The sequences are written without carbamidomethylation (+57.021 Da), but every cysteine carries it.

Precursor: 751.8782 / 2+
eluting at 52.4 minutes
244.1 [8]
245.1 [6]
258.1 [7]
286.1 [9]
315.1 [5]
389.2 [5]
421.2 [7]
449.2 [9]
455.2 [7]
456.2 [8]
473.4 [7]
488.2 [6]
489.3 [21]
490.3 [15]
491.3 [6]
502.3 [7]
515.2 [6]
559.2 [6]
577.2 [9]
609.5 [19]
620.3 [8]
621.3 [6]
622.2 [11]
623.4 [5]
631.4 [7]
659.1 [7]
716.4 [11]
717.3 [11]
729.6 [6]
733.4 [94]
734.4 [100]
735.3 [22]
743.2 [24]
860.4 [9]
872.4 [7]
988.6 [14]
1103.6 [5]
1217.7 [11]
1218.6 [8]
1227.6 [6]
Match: WVNDKNDELLEK
Confidence: 99%
Close rivals: nothing close
Formula: C66H103N17O23 | Calculated monoisotopic mass: 1501.7413 Da | Error: +0.4 ppm | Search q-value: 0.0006 | Protein match: Peptide/nickel transport system substrate-binding protein (HNR31_003217, A0A7W0C114) | Protein positions: 514-525 | Measured neutral mass: 1501.742 Da
Identified fragments: b2 = 286.1; y3 = 389.2; y4 = 502.3; b4 = 515.2; y10++ = 609.5; y5 = 631.4; y11++ = 659.1; precursor-H2O++ = 743.2; y7 = 860.4; b7 = 872.4; y8 = 988.6; y9 = 1103.6; y10 = 1217.7; y10 13C = 1218.6; b10 = 1227.6

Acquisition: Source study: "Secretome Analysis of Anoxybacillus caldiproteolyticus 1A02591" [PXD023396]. Taxon: Thermaerobacillus caldiproteolyticus. Sample details: strain: 1A02591; material: culture supernatant (secretome); medium: casein medium (0.3% casein, 0.2% yeast extract, artificial seawater, pH 7.5); time: 12 h growth at 55°C; extract: TCA/acetone precipitated proteins, trypsin digest; genome: JAEILW000000000. Digestion of the proteins employed trypsin. MS2 spectra: CID, acquired on LTQ Orbitrap Elite. Fragments were measured at unit resolution, so match them within 0.5 m/z.